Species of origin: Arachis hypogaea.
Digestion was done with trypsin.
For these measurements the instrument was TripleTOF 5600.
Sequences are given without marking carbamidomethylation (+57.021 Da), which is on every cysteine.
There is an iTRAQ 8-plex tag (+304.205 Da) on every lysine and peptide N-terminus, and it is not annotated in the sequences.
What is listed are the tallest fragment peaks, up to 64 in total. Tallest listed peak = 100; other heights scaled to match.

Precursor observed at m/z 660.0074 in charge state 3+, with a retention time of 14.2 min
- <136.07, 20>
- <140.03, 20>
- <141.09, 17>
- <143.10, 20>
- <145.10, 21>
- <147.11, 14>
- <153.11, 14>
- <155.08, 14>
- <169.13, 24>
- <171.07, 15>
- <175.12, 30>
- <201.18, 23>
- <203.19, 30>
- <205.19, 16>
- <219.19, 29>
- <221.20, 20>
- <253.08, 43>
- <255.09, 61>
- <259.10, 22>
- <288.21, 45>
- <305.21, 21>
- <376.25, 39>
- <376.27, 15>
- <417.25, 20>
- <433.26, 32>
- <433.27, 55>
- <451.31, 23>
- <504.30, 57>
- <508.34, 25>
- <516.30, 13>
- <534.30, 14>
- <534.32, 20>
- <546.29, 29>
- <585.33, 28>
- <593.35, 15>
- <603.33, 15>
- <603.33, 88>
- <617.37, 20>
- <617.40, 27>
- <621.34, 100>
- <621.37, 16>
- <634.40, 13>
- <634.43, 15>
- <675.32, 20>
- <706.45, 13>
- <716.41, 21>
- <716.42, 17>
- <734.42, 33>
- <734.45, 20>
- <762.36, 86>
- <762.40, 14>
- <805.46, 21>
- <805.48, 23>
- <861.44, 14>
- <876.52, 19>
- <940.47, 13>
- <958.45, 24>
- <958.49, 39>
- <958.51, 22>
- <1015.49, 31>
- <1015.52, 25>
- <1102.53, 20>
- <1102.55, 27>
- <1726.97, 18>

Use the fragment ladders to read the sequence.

For precursor m/z 660.0074 and charge 3+: neutral mass 1977.000 Da.

Stepping through the y ions from the C-terminus, beginning from water plus a proton (19.018):
y1 175.12: +156.10 = R
y2 288.21: +113.09 = L/I
y3 417.25: +129.04 = E
y4 546.29: +129.04 = E
y5 675.32: +129.03 = E
y6 762.36: +87.04 = S
y7 861.44: +99.08 = V
y8 958.49: +97.05 = P
y9 1015.52: +57.03 = G
From the last y ion to the intact peptide (MH+): 962.49 = a gap (residues unknown)

Beginning at a proton (1.007), read the b ions from the N-terminus:
b1 376.25: +375.24 = A with the terminal +304.21
b2 433.27: +57.02 = G
b3 534.32: +101.05 = T
b4 621.34: +87.02 = S
b5 734.42: +113.08 = L/I

The complement of y 1015.52 lies 229.07 from b 734.42: a gap, perhaps D + N

What the steps support is AGTSL[229.07]GPVSEEELR; they leave the rest open. L is written for L/I.

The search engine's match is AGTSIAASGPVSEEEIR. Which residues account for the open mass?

Gap 229.07 -> AAS (229.106)
Calculated mass 1977.032 Da; observed 1977.000 Da.

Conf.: 0.99
Identified fragments: {"621.34": "b4", "603.33": "b4-H2O", "762.36": "y6", "433.27": "b2", "288.21": "y2", "958.49": "y8", "376.25": "b1", "734.42": "b5", "175.12": "y1", "546.29": "y4", "1015.52": "y9", "805.48": "b6", "675.32": "y5", "1102.53": "y10", "417.25": "y3", "534.32": "b3", "876.52": "b7", "716.42": "b5-H2O", "593.35": "a4", "861.44": "y7", "940.47": "y8-H2O"}